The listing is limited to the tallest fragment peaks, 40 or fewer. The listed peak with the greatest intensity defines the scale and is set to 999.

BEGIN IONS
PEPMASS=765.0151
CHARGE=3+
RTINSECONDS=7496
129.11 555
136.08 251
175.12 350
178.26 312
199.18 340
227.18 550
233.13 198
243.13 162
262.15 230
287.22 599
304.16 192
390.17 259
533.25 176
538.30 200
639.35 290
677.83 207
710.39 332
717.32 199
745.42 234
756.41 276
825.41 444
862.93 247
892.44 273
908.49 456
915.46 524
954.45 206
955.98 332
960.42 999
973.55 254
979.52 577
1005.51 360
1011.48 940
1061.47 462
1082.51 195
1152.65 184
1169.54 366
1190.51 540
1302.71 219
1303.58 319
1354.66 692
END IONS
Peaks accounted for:
175.12: y_1 +R
262.15: y_2 +S
538.30: y_4 +YI
639.35: y_5 +T
710.39: y_6 +A
825.41: y_7 +D
954.45: y_8 +E
1011.48: y_9 +G
1082.51: y_10 +A
1169.54: y_11 +S
533.25: y_10-NH3(2+)
717.32: b_7-H2O
390.17: internal-PYE
136.08: immonium Y
Rank 1: ENGGYITPYESAGEDATYISR
Reliability: 99%
Could also be: nothing close
Modified residues: none | Cleavages seen: 10 of 20 | Source protein: Aspartate-semialdehyde dehydrogenase (asd, Q2K2U3) | Protein positions: 276-296 | Measured neutral mass: 2292.023 Da

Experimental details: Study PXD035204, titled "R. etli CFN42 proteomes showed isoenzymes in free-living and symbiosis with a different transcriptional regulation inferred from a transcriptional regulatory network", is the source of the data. The biological source of the sample is Rhizobium etli CFN 42. Conditions of this sample: strain: CFN42; material: free-living cells; setting: free-living culture; time: 6 h growth; medium: minimal medium with ammonium chloride and succinate. Cleaved with trypsin. Spectra were acquired by HCD fragmentation; the instrument was LTQ.